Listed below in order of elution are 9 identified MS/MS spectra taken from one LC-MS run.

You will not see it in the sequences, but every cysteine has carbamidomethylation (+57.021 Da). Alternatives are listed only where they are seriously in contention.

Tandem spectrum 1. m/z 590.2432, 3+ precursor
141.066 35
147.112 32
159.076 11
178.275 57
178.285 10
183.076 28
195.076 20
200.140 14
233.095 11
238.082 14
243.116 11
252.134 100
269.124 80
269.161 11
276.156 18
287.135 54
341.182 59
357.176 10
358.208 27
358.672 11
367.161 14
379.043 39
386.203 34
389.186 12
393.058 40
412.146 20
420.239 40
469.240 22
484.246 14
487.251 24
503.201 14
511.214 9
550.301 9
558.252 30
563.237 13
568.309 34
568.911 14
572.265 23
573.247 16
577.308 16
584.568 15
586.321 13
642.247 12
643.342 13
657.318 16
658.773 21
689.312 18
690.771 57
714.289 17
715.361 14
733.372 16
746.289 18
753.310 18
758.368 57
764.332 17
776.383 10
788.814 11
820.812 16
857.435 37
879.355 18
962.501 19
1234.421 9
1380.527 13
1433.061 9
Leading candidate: KMEPYDDHSNM(ox)EEK, probability 0.99
Matched intensity: 22%; Bonds covered: 8 of 13; Observed mass: 1767.708 Da; Residues whose order the peaks leave open: M2-E3, Y5-D6, S9-E12
Peak annotations: 147.112 y1+, 243.116 b2-NH3+, 276.156 y2+, 389.186 b3+, 503.201 y8++, 568.911 precursor-CH4SO+++, 584.568 precursor-NH3+++, 642.247 y10++, 658.773 y11-CH4SO++, 689.312 y6-CH4SO+, 690.771 y11++, 746.289 y12-H2O++, 753.310 y6+, 764.332 b6+, 788.814 y13-CH4SO++, 820.812 y13++, 879.355 b7+, 1380.527 y11+

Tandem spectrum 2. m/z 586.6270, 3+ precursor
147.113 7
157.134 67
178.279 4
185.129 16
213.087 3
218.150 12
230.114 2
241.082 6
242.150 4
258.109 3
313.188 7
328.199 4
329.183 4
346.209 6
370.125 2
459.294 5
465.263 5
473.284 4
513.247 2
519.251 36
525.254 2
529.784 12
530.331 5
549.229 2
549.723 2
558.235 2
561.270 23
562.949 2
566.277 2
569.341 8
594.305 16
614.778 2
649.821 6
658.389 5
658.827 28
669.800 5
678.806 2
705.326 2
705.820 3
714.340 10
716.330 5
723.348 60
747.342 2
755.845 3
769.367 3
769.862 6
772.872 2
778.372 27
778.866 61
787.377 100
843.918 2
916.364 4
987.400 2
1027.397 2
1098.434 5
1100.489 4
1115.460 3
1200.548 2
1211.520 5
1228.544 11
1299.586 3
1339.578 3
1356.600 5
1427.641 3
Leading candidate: AIQEEEERDQALQAK, probability 0.99
Matched intensity: 76%; Bonds covered: 13 of 14; Observed mass: 1756.859 Da; Residues whose order the peaks leave open: R8-D9
Peak annotations: 147.113 y1+, 157.134 a2+, 185.129 b2+, 218.150 y2+, 230.114 int(QE-CO), 242.150 int(IQ), 258.109 int(QE), 313.188 b3+, 328.199 y3-H2O+, 329.183 y3-NH3+, 346.209 y3+, 459.294 y4+, 465.263 y8++, 525.254 y13+++, 529.784 y9++, 530.331 y5+, 562.949 y14+++, 594.305 y10++, 614.778 b10++, 649.821 y11-H2O++, 658.389 y6+, 658.827 y11++, 714.340 y12-H2O++, 723.348 y12++, 778.372 y13-H2O++, 778.866 y13-NH3++, 787.377 y13++, 843.918 y14++, 1100.489 b9+, 1200.548 a10+, 1211.520 b10-NH3+, 1228.544 b10+, 1299.586 b11+

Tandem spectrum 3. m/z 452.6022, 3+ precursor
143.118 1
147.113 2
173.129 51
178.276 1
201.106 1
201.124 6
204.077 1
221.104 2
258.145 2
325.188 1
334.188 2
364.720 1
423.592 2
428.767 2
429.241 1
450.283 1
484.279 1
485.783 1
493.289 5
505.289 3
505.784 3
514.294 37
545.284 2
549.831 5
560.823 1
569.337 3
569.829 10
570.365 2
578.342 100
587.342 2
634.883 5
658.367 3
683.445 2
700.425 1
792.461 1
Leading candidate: SLGIERIHFRK, probability 0.99
Matched intensity: 74%; Bonds covered: 9 of 10; Observed mass: 1354.785 Da; Residues whose order the peaks leave open: F9-R10
Peak annotations: 147.113 y1+, 173.129 a2+, 201.124 b2+, 258.145 b3+, 423.592 y10+++, 428.767 y6++, 450.283 y3+, 484.279 y7-H2O++, 493.289 y7++, 549.831 y8++, 569.337 y9-H2O++, 569.829 y9-NH3++, 578.342 y9++, 587.342 y4+, 634.883 y10++, 700.425 y5+

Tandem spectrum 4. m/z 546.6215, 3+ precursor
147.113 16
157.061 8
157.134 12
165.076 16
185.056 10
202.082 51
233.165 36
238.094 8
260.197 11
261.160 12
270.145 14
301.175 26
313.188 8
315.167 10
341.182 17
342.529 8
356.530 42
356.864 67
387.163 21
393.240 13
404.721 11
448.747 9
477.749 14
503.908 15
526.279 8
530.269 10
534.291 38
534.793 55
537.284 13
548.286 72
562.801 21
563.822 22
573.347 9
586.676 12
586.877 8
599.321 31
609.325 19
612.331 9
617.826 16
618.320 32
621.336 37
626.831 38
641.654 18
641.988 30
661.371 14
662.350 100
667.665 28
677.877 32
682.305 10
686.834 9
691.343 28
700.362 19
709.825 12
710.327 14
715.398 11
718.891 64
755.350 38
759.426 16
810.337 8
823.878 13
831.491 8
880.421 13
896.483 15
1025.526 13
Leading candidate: SNLAQVEHWARAQK, probability 0.99
Matched intensity: 30%; Bonds covered: 9 of 13; Observed mass: 1636.843 Da; Residues whose order the peaks leave open: S1-N2, A10-Q13
Peak annotations: 147.113 y1+, 185.056 b2-NH3+, 202.082 b2+, 313.188 int(LAQ), 315.167 b3+, 448.747 y7++, 562.801 y9++, 573.347 y5+, 617.826 y10-H2O++, 618.320 y10-NH3++, 626.831 y10++, 662.350 y11++, 718.891 y12++, 759.426 y6+, 896.483 y7+, 1025.526 y8+

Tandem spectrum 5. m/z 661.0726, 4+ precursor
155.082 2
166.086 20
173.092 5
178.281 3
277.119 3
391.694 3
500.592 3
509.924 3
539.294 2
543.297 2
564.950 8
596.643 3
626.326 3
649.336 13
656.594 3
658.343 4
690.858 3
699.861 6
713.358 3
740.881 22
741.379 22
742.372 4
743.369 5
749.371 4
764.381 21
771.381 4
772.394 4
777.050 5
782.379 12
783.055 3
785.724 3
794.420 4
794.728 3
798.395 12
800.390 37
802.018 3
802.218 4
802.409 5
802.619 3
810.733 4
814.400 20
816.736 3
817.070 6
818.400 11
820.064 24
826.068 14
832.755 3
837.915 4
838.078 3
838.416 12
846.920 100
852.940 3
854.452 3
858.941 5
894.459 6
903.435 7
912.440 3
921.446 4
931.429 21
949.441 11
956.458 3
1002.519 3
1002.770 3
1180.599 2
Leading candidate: EASLRSSSMPDSGRPAFRVVDTEF, probability 0.90
Matched intensity: 65%; Bonds covered: 10 of 23; Observed mass: 2640.261 Da; Residues whose order the peaks leave open: S3-S8, S12-R14, P15-D21
Peak annotations: 166.086 y1+, 173.092 a2+, 277.119 y2-H2O+, 539.294 b5-H2O+, 564.950 y15+++, 626.326 b6-H2O+, 713.358 b7-H2O+, 740.881 y13++, 741.379 y13++ M+1, 749.371 b21+++, 783.055 b22+++, 798.395 y14++, 800.390 b8-H2O+, 814.400 y22+++, 818.400 b8+, 826.068 b23+++, 837.915 y15-H2O++, 838.078 y23+++, 838.416 y15-NH3++, 846.920 y15++, 903.435 y16-H2O++, 912.440 y16++, 921.446 a9+, 931.429 b9-H2O+, 949.441 b9+, 1180.599 y10+

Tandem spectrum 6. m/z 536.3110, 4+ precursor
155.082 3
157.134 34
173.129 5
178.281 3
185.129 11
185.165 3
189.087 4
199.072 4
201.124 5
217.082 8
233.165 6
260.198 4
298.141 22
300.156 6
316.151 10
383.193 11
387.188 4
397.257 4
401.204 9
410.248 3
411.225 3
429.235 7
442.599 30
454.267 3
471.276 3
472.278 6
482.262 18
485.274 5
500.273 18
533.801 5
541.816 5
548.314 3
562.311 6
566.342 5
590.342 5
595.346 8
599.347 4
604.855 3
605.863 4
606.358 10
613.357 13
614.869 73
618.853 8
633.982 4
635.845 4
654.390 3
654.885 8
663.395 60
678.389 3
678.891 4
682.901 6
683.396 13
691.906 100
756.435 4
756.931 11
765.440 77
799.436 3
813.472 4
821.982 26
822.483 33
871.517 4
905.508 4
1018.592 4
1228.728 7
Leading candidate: ALDTVLFGPPLLTRHNHLK, probability 0.99
Matched intensity: 89%; Bonds covered: 13 of 18; Observed mass: 2141.215 Da; Residues whose order the peaks leave open: A1-L2, T13-N16, L18-K19
Peak annotations: 155.082 int(GP), 157.134 a2+, 173.129 int(TV-CO), 185.129 b2+, 189.087 int(DT-CO), 199.072 int(DT-H2O), 201.124 int(TV), 217.082 int(DT), 260.198 y2+, 298.141 int(DTV-H2O), 300.156 b3+, 316.151 int(DTV), 383.193 b4-H2O+, 397.257 y3+, 401.204 b4+, 410.248 y10+++, 429.235 int(LDTV), 442.599 y11+++, 472.278 a5+, 482.262 b5-H2O+, 500.273 b5+, 566.342 y9++, 595.346 b6-H2O+, 605.863 y10-H2O++, 606.358 y10-NH3++, 613.357 b6+, 614.869 y10++, 654.390 y11-H2O++, 654.885 y11-NH3++, 663.395 y11++, 682.901 y12-H2O++, 683.396 y12-NH3++, 691.906 y12++, 756.435 y13-H2O++, 756.931 y13-NH3++, 765.440 y13++, 799.436 b8-H2O+, 813.472 y14-NH3++, 821.982 y14++, 822.483 y14++ M+1, 871.517 y15++, 905.508 y7+, 1018.592 y8+, 1228.728 y10+

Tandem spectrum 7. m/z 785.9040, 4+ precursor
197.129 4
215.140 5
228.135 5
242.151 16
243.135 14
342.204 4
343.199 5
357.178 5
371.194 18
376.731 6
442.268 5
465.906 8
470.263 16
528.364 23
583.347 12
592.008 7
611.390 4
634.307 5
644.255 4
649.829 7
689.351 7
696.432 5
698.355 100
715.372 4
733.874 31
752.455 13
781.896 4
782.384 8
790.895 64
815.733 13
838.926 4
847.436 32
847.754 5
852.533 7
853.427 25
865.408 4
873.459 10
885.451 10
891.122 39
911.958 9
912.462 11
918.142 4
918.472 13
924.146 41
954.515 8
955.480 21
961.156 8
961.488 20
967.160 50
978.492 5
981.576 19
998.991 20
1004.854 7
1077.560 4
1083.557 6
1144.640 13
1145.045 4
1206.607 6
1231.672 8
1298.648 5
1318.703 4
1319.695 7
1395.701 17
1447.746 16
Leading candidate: GAIEVLIREYSSELNAPSQESDSHPRKK, probability 0.99
Matched intensity: 88%; Bonds covered: 20 of 27; Observed mass: 3139.587 Da; Residues whose order the peaks leave open: G1-A2, S18-Q19, S21-D22, S23-H24, P25-K28
Peak annotations: 215.140 int(IE-CO), 228.135 int(LN), 242.151 b3+, 243.135 int(IE), 342.204 int(IEV), 343.199 a4+, 357.178 int(ELN), 371.194 b4+, 376.731 y6++, 442.268 a5+, 465.906 y12+++, 470.263 b5+, 528.364 y4+, 583.347 b6+, 644.255 int(PSQESD), 649.829 y11++, 689.351 y12-H2O++, 696.432 b7+, 698.355 y12++, 715.372 b13-H2O++, 733.874 y13++, 752.455 y6+, 781.896 y14-H2O++, 782.384 y14-NH3++, 790.895 y14++, 815.733 y21+++, 838.926 y15-NH3++, 847.436 y15++, 852.533 b8+, 853.427 y22+++, 873.459 b16++, 891.122 y23+++, 911.958 y16++, 912.462 y16++ M+1, 924.146 y24+++, 954.515 y8+, 955.480 y17++, 967.160 y25+++, 981.576 b9+, 998.991 y18++, 1004.854 y26+++, 1083.557 y9+, 1144.640 b10+, 1145.045 y20++, 1231.672 b11+, 1298.648 y11+, 1318.703 b12+, 1395.701 y12+, 1447.746 b13+

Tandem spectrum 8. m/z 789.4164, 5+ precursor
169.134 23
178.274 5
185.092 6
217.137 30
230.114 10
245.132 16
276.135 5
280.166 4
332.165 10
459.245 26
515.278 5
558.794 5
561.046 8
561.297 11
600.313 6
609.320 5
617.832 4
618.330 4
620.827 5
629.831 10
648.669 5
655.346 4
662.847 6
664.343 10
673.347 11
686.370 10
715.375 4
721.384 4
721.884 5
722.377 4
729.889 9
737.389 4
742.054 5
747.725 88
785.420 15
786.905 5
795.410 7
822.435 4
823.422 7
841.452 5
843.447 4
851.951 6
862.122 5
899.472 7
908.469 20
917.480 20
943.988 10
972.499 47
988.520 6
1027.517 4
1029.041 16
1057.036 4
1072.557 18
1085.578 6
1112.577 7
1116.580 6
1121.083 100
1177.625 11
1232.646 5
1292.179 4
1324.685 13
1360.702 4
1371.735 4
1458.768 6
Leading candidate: LMSPTGGRVSVFQTQLPSLGAGLLQSREDPNQRSSTK, probability 0.90
Matched intensity: 72%; Bonds covered: 15 of 36; Observed mass: 3942.046 Da; Residues whose order the peaks leave open: L1-M2, P4-V9, S10-V11, T14-Q15, G22-L23, L24-D29, P30-K37
Peak annotations: 185.092 int(SP), 217.137 a2+, 230.114 int(QT), 245.132 b2+, 276.135 int(FQ), 332.165 b3+, 459.245 y8++, 561.297 y5-NH3+, 648.669 y18+++, 686.370 y19+++, 715.375 y20+++, 722.377 b14-H2O++, 747.725 y21+++, 785.420 y22+++, 795.410 b15++, 823.422 y14++, 851.951 b16++, 899.472 b9+, 908.469 y16++, 917.480 y8+, 943.988 b18++, 972.499 y18++, 1029.041 b20++, 1072.557 y20++, 1085.578 b11+, 1112.577 y21-NH3++, 1121.083 y21++, 1177.625 y22++, 1232.646 b12+, 1292.179 y24++, 1360.702 b13+

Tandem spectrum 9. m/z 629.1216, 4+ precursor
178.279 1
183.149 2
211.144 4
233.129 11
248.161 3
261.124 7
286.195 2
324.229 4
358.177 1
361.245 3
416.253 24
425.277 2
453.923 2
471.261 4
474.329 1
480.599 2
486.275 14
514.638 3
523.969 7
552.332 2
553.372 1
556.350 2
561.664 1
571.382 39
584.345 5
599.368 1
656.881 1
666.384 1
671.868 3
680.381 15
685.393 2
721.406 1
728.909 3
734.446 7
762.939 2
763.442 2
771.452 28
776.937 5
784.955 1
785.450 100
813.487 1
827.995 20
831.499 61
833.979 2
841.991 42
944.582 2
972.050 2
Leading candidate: KEDIFRRFPVAPLIPYPLITK, probability 0.90
Matched intensity: 84%; Bonds covered: 9 of 20; Observed mass: 2512.457 Da; Residues whose order the peaks leave open: K1-A11, T20-K21
Peak annotations: 183.149 int(PL-CO), 211.144 int(PL), 233.129 int(PY-CO), 248.161 y2+, 261.124 int(PY), 286.195 y5++, 324.229 int(PLI), 358.177 int(PYP), 361.245 y3+, 416.253 y7++, 425.277 int(PLIT), 453.923 b11+++, 471.261 int(IPYP), 474.329 y4+, 486.275 b12+++, 523.969 b13+++, 553.372 y5-H2O+, 561.664 b14+++, 571.382 y5+, 584.345 int(PLIPY), 671.868 b11-NH3++, 680.381 b11++, 685.393 int(PYPLIT), 728.909 b12++, 734.446 y6+, 776.937 b13-NH3++, 785.450 b13++, 813.487 y7-H2O+, 831.499 y7+, 841.991 b14++, 944.582 y8+, 972.050 b16++

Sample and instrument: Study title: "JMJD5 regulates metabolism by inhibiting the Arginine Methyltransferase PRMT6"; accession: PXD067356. Organisms in this study: Homo sapiens and Mus musculus. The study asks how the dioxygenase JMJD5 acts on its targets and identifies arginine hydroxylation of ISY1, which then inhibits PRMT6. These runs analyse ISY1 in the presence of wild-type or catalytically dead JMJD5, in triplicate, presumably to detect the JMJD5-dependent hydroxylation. Sample conditions: genotype: JMJD5 wild type. The peptides come from proteins digested with trypsin. Instrument: Orbitrap Fusion Lumos (fragmentation by HCD).